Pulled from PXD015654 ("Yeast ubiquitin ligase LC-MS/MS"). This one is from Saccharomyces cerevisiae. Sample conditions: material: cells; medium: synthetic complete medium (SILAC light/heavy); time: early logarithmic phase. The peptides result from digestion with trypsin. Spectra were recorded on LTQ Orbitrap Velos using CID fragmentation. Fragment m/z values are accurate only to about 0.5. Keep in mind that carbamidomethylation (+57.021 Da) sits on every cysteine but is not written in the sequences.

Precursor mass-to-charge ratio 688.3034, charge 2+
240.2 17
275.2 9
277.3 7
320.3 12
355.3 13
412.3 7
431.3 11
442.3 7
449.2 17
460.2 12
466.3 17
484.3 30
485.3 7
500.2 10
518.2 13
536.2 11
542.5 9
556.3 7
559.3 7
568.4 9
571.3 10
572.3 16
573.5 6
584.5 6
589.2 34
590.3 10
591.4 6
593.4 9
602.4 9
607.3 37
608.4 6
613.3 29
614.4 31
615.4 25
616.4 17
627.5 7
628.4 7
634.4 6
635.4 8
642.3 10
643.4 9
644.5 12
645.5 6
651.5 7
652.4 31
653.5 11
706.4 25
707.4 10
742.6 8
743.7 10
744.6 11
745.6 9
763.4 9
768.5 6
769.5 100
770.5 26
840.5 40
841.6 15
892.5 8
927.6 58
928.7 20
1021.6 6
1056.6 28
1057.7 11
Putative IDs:
1. DGFESAVGEEDSK[Label:13C(6)], probability 99%
PTMs: a heavy SILAC label on K13
Error: +2.9 ppm
Matched intensity: 59%
Bond coverage: 10 of 12
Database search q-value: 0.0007
Neutral mass: 1374.592 Da
Assigned peaks:
  240.2 y2
  320.3 b3
  355.3 y3
  431.3 b4-H2O
  449.2 b4
  466.3 y4-H2O
  484.3 y4
  485.3 y4+i
  518.2 b5-H2O
  536.2 b5
  602.4 y11(2+)
  607.3 b6
  608.4 b6+i
  613.3 y5
  706.4 b7
  707.4 b7+i
  763.4 b8
  769.5 y7
  770.5 y7+i
  840.5 y8
  841.6 y8+i
  892.5 b9
  927.6 y9
  928.7 y9+i
  1021.6 b10
  1056.6 y10
  1057.7 y10+i